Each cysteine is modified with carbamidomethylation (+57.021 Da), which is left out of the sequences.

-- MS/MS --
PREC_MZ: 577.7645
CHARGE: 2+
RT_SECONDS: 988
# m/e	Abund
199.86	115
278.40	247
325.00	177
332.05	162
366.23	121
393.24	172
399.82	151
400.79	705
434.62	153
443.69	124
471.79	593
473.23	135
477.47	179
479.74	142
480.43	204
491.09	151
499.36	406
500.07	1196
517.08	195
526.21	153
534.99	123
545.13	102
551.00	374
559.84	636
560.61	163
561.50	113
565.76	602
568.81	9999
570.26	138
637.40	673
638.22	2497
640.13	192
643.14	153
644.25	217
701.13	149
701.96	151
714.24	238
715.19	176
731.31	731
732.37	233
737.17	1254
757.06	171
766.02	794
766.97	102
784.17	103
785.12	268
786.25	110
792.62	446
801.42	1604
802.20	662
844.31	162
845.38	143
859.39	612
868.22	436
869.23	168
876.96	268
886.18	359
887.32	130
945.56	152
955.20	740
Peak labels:
mz,ion
568.81,precursor-18^2+
638.22,y6
737.17,y7
500.07,b5-17
955.20,y9
400.79,b4-17
859.39,b9-18
868.22,y8
551.00,y5
869.23,y8 M+1
Interpretation: QASMVSASDMK (99%)
Calculated monoisotopic mass: 1153.5107 Da
Share of listed intensity explained: 57%
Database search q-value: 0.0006
Protein: Large ribosomal subunit protein bL35 (rpmI, A0A2T5IR04)
Position in protein: 46-56
Protein's organism: Trichococcus patagoniensis
Measured neutral mass: 1153.514 Da

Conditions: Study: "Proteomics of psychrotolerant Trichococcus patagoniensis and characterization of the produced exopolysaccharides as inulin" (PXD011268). Sample organism: Trichococcus patagoniensis. Sample details: strain: DSM 18806T; material: cells; treatment: growth at 0 °C; extract: French press lysate, in-gel tryptic digest; fraction: gel slice d. enzyme=trypsin. The spectra come from LTQ Orbitrap, and fragmentation was by CID. Fragment tolerance: 0.5 m/z.